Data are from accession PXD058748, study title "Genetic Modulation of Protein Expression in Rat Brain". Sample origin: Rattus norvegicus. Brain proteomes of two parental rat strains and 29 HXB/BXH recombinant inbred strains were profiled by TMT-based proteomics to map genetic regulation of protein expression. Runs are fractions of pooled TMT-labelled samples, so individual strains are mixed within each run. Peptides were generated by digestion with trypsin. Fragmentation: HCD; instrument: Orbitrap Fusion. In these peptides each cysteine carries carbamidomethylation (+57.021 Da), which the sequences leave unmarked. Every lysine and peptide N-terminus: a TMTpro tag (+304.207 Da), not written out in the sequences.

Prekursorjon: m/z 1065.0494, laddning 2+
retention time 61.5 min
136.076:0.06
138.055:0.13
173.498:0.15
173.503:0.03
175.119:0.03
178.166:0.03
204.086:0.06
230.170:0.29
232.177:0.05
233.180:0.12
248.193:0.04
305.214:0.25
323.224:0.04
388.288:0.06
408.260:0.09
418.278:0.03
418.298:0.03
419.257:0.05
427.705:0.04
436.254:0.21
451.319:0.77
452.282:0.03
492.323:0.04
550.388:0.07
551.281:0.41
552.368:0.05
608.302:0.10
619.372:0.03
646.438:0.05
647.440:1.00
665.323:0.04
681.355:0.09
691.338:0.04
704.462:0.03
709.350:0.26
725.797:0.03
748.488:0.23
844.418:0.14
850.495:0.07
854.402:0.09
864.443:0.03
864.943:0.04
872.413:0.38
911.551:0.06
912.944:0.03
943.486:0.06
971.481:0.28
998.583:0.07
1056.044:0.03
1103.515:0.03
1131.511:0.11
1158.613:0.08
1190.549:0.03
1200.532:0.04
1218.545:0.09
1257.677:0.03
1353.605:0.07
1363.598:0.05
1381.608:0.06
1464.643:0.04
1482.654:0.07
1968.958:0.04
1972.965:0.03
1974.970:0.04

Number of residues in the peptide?
A total of 13 residues.

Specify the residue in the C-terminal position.
That is lysine (K).

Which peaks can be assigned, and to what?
{"y(1)": 451.319, "y(2)": 550.388, "y(3)": 647.440, "y(4)": 748.488, "y(5)": 911.551, "y(6)": 998.583, "y(7)": 1158.613, "y(8)": 1257.677, "b(1)": 436.254, "b(2)": 551.281, "b(3)": 608.302, "b(4)": 709.350, "b(5)": 872.413, "b(6)": 971.481, "b(7)": 1131.511, "b(8)": 1218.545, "b(9)": 1381.608, "b(10)": 1482.654, "b(4)-H2O": 691.338, "b(5)-H2O": 854.402, "b(8)-H2O": 1200.532, "b(9)-H2O": 1363.598, "b(10)-H2O": 1464.643, "a(1)": 408.260, "a(4)": 681.355, "a(5)": 844.418, "a(6)": 943.486, "a(7)": 1103.515, "a(8)": 1190.549, "a(9)": 1353.605, "parent-H2O 2+": 1056.044, "Y immonium": 136.076, "tag ion": 305.214}

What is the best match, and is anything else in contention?
MDGTYVCSYTPVK
Est. probability: 99%
Close rivals: none in contention

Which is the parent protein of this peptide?
Filamin B (Flnb, A0A0G2JXT8), residues 700 to 712.